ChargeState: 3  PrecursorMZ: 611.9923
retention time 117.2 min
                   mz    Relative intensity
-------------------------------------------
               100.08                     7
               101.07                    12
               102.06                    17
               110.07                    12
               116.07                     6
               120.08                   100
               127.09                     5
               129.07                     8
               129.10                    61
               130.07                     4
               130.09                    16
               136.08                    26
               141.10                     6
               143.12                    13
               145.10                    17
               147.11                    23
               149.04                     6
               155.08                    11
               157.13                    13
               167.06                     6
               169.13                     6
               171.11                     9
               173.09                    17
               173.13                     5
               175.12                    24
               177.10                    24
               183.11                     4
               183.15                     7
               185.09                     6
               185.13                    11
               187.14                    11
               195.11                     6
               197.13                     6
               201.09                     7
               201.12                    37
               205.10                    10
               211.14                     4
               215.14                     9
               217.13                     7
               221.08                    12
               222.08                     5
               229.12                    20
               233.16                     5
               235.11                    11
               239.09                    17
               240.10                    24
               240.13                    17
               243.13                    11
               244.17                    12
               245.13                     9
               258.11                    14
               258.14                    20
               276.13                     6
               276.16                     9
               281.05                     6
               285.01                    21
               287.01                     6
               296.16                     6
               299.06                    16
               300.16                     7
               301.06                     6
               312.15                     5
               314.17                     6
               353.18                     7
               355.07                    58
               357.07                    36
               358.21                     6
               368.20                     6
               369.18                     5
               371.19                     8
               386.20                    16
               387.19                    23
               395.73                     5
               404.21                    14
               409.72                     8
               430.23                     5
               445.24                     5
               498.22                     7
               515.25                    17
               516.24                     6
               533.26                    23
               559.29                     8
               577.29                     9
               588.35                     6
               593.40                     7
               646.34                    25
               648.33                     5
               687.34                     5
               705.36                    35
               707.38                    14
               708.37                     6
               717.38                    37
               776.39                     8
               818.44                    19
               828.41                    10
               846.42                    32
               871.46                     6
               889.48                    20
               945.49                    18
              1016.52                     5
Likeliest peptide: ATEKFQLAVEALEQEK
Confidence in the match: 0.99
Modifications: none | Mass error: +1.7 ppm | Bonds covered: 13 of 15 | Source protein: Nestin (NES, P48681) | Residues: 256-271 | Taxon: Homo sapiens | Residues whose order the peaks leave open: A1-T2, E3-K4
Interpreted peaks:
- y1, 147.11
- y2, 276.16
- y3, 404.21
- y4, 533.26
- y5, 646.34
- y6, 717.38
- y7, 846.42
- y8, 945.49
- y9, 1016.52
- b2, 173.09
- b4, 430.23
- b5, 577.29
- b6, 705.36
- b6^2, 353.18
- b7, 818.44
- b7^2, 409.72
- b8, 889.48
- b8^2, 445.24
- y1-18, 129.10
- y1-17, 130.09
- y2-18, 258.14
- y3-18, 386.20
- y3-17, 387.19
- y4-18, 515.25
- y7-18, 828.41
- b2-18, 155.08
- b6-18, 687.34
- b8-18, 871.46
- a2, 145.10
- internal-AV-28, 143.12
- internal-LA-28, 157.13
- internal-AV, 171.11
- internal-LA, 185.13
- internal-EA, 201.09
- internal-VE-28, 201.12
- internal-LE-28, 215.14
- internal-VE, 229.12
- internal-EQ-18, 240.10
- internal-LE, 243.13
- internal-EQ, 258.11
- internal-FQ, 276.13
- internal-AVE, 300.16
- internal-LEQ, 371.19
- imm Q, 101.07
- imm E, 102.06
- imm F, 120.08

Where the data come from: The sample under study is from Homo sapiens. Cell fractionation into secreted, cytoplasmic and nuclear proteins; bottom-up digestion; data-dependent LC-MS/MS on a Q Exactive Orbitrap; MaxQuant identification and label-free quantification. Sample conditions: strain: primary human umbilical vein endothelial cells (HUVEC); material: cells; extract: nuclear protein fraction; treatment: untreated control; method: Q Exactive, data-dependent label-free. Protein cleavage by trypsin. The fragments were produced by HCD.